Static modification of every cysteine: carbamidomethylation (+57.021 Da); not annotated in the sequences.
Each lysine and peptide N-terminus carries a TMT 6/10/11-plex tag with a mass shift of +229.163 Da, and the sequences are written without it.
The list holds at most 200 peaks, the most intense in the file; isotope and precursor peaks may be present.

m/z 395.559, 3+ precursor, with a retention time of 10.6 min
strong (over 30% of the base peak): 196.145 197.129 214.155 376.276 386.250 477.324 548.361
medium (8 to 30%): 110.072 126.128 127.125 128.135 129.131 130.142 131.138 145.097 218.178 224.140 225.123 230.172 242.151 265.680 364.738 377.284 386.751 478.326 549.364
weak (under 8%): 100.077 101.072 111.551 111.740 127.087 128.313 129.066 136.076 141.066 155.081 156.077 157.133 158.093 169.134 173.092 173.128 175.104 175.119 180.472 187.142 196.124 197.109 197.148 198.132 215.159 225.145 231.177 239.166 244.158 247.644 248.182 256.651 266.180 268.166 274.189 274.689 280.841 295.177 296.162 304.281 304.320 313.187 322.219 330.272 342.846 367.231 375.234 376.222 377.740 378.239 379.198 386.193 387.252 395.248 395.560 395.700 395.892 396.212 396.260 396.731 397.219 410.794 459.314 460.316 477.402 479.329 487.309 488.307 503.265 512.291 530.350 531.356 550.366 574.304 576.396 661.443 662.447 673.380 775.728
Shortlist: {"DASAVHTVR": "90%"}
Molecular formula: C47[13C]4H86N15[15N]O16 | Backbone bonds with an ion: 6 of 8 | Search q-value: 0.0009
Annotated peaks: 175.119 [y1], 274.189 [y2], 375.234 [y3], 512.291 [y4], 256.651 [y4^2], 503.265 [b3], 574.304 [b4], 673.380 [b5], 158.093 [y1-NH3], 247.644 [y4-H2O^2], 376.222 [y7-H2O^2], 395.560 [precursor^3], 110.072 [imm H], 230.172 [whole tag], 126.128 [reporter ion], 127.125 [reporter ion], 128.135 [reporter ion], 129.131 [reporter ion], 130.142 [reporter ion], 131.138 [reporter ion], 231.177 [whole tag M+1], 395.892 [precursor^3 M+1]

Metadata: Origin (species): Rattus norvegicus. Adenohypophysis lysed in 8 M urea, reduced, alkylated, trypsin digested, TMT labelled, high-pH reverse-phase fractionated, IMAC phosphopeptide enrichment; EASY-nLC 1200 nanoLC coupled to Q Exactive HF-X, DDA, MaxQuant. Sample conditions: material: adenohypophysis; multiplexed conditions: negative control and GnRH (gonadorelin) treated. Protease for the digest: trypsin. The fragmentation method was HCD.